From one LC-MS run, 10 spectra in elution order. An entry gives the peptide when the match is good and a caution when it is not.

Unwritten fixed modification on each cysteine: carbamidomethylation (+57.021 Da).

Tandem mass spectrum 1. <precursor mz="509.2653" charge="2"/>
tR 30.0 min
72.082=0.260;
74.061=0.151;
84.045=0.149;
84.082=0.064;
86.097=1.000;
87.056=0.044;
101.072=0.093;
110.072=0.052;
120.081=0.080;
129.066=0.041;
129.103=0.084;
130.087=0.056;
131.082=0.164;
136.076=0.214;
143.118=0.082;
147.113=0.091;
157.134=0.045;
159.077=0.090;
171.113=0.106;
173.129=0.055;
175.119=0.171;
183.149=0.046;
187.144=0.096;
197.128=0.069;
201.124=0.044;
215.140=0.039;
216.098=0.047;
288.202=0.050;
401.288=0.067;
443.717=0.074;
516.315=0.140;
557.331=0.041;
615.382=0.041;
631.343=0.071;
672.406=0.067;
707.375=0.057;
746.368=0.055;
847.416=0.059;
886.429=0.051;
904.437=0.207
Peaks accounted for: 175.12 is y1 +R, 288.20 is y2 +I, 401.29 is y3 +L, 516.32 is y4 +D, 631.34 is y5 +D, 746.37 is y6 +D, 847.42 is y7 +T, 904.44 is y8 +G, 171.11 is b2 +IG, 886.43 is y8-H2O, 443.72 is y8-H2O(2+), 143.12 is a2, 131.08 is int. GT-CO, 159.08 is int. GT, 74.06 is Imm-T, 86.10 is Imm-L/I
Possible sequences:
1. IGTDDDLIR (almost certain)

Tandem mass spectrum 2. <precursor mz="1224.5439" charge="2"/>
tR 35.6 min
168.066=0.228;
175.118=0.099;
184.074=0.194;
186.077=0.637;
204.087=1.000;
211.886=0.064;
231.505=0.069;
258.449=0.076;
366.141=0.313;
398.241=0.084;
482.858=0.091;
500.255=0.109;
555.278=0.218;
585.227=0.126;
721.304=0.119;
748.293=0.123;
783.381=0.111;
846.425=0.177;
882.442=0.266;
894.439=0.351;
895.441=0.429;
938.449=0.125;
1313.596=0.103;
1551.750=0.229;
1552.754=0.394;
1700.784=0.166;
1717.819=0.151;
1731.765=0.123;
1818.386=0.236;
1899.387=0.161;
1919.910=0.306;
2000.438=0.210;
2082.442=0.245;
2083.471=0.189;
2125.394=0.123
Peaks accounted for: 175.12 is y1 +R, 500.26 is y4 +STH, 882.44 is y8, 1700.78 is y15, 585.23 is b6, 748.29 is b7 +Y
Possible sequences:
1. SSAHSDYPISDQYDGPLDSTHR (about even)

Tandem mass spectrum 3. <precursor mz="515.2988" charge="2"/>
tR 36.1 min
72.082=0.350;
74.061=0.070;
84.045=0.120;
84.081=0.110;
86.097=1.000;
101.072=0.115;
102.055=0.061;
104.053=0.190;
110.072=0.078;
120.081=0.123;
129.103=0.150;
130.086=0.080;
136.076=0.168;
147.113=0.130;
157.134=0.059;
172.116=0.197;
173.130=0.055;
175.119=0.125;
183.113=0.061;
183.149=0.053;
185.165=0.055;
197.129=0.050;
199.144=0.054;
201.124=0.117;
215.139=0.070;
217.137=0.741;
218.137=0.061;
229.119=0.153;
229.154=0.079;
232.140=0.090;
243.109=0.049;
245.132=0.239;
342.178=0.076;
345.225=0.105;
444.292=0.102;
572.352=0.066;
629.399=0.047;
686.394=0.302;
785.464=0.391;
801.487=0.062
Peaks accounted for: 175.12 is y1 +R, 232.14 is y2 +G, 345.23 is y3 +I, 444.29 is y4 +V, 572.35 is y5 +Q, 686.39 is y6 +N, 785.46 is y7 +V, 245.13 is b2 +MI, 217.14 is a2, 243.11 is int. NQ, 342.18 is int. VNQ, 72.08 is Imm-V, 84.05 is Imm-Q-NH3, 86.10 is Imm-L/I, 101.07 is Imm-Q, 104.05 is Imm-M
Possible sequences:
1. MIVNQVIGR (almost certain)

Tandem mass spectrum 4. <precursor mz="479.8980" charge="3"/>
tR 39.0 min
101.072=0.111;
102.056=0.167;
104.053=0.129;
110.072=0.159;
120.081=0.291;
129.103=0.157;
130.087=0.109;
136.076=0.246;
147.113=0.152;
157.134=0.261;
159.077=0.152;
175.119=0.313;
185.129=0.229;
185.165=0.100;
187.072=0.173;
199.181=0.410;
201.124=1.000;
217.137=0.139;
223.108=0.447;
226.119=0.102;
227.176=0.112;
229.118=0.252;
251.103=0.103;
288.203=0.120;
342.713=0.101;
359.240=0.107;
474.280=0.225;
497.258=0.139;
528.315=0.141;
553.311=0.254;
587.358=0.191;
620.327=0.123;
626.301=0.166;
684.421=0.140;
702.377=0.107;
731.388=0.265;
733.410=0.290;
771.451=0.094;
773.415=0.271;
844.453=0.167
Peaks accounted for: 175.12 is y1 +R, 497.26 is y5, 626.30 is y6 +E, 251.10 is b2 +SY, 223.11 is a2, 102.06 is Imm-E, 110.07 is Imm-H, 120.08 is Imm-F, 136.08 is Imm-Y
Possible sequences:
1. SYVESFVEGAHGR (highly likely)
Looks chimeric with: LAADLDALR [z=2] - 185.13 is b2, 288.20 is y2, 359.24 is y3, 702.38 is y6, 773.42 is y7, 844.45 is y8

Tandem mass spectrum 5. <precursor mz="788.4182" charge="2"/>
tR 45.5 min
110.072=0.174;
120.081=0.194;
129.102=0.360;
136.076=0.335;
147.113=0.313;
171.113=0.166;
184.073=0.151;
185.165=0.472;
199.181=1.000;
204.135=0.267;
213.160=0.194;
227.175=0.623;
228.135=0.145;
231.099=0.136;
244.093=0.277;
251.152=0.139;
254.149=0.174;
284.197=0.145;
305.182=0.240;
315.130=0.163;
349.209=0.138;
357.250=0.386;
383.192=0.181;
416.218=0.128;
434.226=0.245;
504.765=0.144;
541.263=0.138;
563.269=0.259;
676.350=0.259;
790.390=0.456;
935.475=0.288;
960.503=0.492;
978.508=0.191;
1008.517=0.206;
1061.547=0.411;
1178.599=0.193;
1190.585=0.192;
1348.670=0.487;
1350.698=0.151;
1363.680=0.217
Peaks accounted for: 147.11 is y1 +K, 357.25 is y3 +PI, 978.51 is y8, 1178.60 is y10 +AE, 1363.68 is y12 +GQ, 213.16 is b2 +LV, 129.10 is y1-H2O, 960.50 is y8-H2O, 185.17 is a2, 136.08 is Imm-Y
Possible sequences:
1. LVGQAEESYLEPIK (highly likely)
Looks chimeric with: ILGTETGINLEETGK [z=2] - 204.14 is y2, 227.18 is b2, 284.20 is b3, 305.18 is y3, 434.23 is y4, 563.27 is y5, 676.35 is y6, 790.39 is y7, 1061.55 is y10, 1190.59 is y11, 1348.67 is y13

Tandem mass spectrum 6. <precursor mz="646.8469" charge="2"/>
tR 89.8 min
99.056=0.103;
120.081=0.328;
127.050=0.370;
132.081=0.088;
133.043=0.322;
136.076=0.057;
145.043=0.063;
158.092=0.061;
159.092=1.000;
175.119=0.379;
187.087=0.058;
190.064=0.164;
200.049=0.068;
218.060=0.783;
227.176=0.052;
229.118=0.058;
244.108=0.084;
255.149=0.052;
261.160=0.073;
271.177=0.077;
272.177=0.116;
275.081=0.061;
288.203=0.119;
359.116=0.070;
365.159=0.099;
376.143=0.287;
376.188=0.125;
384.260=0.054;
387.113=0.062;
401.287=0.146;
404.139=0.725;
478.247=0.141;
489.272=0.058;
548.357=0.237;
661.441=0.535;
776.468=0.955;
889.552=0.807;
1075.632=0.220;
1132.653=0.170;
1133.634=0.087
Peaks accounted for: 175.12 is y1 +R, 288.20 is y2 +L, 401.29 is y3 +L, 548.36 is y4 +F, 661.44 is y5 +L, 776.47 is y6 +D, 889.55 is y7 +I, 1075.63 is y8 +W, 1132.65 is y9 +G, 218.06 is b2 +CG, 404.14 is b3 +W, 158.09 is y1-NH3, 271.18 is y2-NH3, 384.26 is y3-NH3, 200.05 is b2-H2O, 133.04 is a1, 190.06 is a2, 376.14 is a3, 227.18 is int. LL, 229.12 is int. ID, 244.11 is int. GW, 261.16 is int. LF, 376.19 is int. DLF, 489.27 is int. IDLF, 120.08 is Imm-F, 159.09 is Imm-W
Possible sequences:
1. CGWIDLFLLR (almost certain)

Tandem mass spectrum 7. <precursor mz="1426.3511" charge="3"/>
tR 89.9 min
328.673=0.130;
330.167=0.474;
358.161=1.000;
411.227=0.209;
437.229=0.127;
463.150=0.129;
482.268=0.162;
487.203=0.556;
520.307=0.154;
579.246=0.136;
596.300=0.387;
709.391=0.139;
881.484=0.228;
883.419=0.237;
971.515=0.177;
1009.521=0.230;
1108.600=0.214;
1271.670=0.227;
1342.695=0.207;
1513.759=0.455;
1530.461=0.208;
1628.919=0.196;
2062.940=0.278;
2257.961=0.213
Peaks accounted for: 411.23 is y3 +YTK, 482.27 is y4 +A, 596.30 is y5 +N, 709.39 is y6 +I, 881.48 is y8 +TA, 1009.52 is y9 +Q, 1108.60 is y10 +V, 1271.67 is y11 +Y, 1342.70 is y12 +A, 1513.76 is y14 +GN, 358.16 is b3 +(+42.01)-TDV, 487.20 is b4 +E, 330.17 is a3
Possible sequences:
1. (+42.01)-TDVEQPVSVEDQQAQAQSYYDQVLGNAYVQTAINAYTK (highly likely)

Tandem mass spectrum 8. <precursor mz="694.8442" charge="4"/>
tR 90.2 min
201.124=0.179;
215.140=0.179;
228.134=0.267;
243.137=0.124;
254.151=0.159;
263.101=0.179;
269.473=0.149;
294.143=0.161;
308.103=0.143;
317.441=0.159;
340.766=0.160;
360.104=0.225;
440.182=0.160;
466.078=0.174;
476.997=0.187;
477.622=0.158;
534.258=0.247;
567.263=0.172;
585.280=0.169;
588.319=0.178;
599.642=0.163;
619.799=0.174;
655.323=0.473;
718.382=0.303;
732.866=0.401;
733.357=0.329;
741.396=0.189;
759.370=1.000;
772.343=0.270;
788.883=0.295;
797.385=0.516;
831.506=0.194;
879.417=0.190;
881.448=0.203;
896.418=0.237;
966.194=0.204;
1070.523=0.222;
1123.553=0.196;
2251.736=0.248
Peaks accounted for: 534.26 is y5, 759.37 is y7 +PQ, 896.42 is y8 +H, 1123.55 is y10 +NI, 732.87 is y14(2+), 797.39 is y15(2+) +E, 772.34 is b7, 788.88 is y15-NH3(2+), 228.13 is int. GVA, 360.10 is int. DED
Possible sequences:
1. DAIDEDLLNAIEGVANNIHPQNGSEK (highly likely)

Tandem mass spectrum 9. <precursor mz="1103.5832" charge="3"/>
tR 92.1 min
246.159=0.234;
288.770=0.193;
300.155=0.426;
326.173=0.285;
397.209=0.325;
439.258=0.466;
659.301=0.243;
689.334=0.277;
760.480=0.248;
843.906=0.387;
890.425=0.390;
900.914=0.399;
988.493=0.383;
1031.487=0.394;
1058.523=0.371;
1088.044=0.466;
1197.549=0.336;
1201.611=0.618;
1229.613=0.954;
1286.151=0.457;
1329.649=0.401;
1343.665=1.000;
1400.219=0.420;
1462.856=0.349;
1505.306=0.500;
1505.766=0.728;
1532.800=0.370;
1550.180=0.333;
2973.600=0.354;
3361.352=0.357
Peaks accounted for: 890.43 is y8, 900.91 is y16(2+), 1229.61 is y22(2+), 1286.15 is y23(2+) +L, 1343.67 is y24(2+) +D, 1400.22 is y25(2+) +I, 1505.31 is y27(2+) +PI, 300.16 is b3 +AID, 397.21 is b4 +P, 1201.61 is b22-NH3(2+), 326.17 is int. IDP, 439.26 is int. IDPI
Possible sequences:
1. AIDPIIDLGNLLFIDREPIQGDASEGLEER (highly likely)

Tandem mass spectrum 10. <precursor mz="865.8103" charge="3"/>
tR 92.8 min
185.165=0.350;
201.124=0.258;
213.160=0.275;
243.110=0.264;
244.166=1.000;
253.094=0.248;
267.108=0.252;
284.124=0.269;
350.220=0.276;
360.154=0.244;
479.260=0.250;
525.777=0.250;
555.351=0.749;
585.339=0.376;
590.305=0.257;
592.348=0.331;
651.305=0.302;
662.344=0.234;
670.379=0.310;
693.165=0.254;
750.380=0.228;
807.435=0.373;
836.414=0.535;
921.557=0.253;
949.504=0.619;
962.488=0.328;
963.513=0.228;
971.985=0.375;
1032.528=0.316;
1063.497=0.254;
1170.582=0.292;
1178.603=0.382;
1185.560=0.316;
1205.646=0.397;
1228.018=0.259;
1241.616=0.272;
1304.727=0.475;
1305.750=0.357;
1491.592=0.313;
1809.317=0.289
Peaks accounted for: 244.17 is y2 +PK, 555.35 is y5 +PTL, 670.38 is y6 +D, 807.44 is y7 +H, 1205.65 is y11, 1304.73 is y12 +V, 213.16 is b2 +LV, 350.22 is b3 +H, 479.26 is b4 +E, 592.35 is b5 +I, 836.41 is b7 +DE, 949.50 is b8 +L, 525.78 is b9(2+) +T, 1178.60 is b10 +Q, 963.51 is b17(2+), 1032.53 is b9-H2O, 185.17 is a2, 253.09 is int. HD, 267.11 is int. HE
Possible sequences:
1. LVHEIDELTQIVGDIIHDPTLPK (almost certain)

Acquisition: Apparently 1 µg total protein injected on a Q Exactive with a 12 cm column at room temperature; acetic acid may have been used in extraction. Protease used: trypsin. The peptide ions were fragmented by HCD.